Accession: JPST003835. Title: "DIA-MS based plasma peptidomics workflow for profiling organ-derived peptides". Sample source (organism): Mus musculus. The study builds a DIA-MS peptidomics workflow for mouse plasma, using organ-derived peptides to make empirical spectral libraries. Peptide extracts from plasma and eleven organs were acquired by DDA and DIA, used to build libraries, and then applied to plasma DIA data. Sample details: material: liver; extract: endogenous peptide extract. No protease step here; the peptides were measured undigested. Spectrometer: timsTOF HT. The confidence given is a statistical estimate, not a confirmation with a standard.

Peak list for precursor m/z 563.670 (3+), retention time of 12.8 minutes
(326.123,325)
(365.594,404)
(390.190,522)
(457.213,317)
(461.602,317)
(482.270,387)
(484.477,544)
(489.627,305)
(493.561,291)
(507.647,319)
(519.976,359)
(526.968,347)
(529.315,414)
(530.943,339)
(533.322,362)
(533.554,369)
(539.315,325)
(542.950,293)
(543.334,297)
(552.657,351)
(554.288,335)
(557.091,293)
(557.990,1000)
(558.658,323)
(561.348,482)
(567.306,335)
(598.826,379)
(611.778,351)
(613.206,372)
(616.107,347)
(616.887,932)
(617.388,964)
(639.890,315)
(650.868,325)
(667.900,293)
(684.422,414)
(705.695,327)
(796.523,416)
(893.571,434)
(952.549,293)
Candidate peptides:
#1 NWRPPQPVKGRVVR (0.60)
Measured neutral mass: 1687.988 Da
Annotation:
554.288  b4
557.990  parent-NH3+++
616.887  y11++
617.388  y11++ isotope
796.523  y7-NH3
893.571  y8-NH3